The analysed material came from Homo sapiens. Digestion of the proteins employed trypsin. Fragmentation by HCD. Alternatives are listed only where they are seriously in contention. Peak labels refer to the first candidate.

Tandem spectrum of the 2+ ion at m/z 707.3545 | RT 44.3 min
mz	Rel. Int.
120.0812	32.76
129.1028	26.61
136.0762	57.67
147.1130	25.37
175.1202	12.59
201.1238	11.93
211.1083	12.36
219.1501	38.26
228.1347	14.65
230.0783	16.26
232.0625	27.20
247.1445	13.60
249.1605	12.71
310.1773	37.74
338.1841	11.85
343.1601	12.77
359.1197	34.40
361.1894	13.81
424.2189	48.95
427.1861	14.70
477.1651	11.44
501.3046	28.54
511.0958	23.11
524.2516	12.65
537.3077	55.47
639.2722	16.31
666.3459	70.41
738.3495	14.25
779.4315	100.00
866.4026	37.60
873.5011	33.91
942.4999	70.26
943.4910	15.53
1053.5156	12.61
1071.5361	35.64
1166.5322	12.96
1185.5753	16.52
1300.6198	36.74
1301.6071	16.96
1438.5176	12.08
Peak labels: 129.10: y1-H2O, 136.08: Imm-Y, 147.11: y1, 211.11: b2-NH3, 228.13: b2, 230.08: int. NN(deam), 310.18: y2, 343.16: b3, 359.12: int. NN(deam)E, 424.22: y3, 537.31: y4, 666.35: y5, 779.43: y6, 942.50: y7, 1053.52: y8-H2O, 1071.54: y8, 1300.62: y10
Best match: LNN(deam)EYLELNYK
Confidence: probable
Could also be: LN(deam)NEYLELNYK [outside chance]
These differ only in where the modification sits.
PTMs: deamidation on N3; Calculated mass: 1412.6824 Da; Cleavages seen: 10 of 10; Protein: Neprilysin (MME, P08473); Species: Homo sapiens; Order not shown by the fragments: none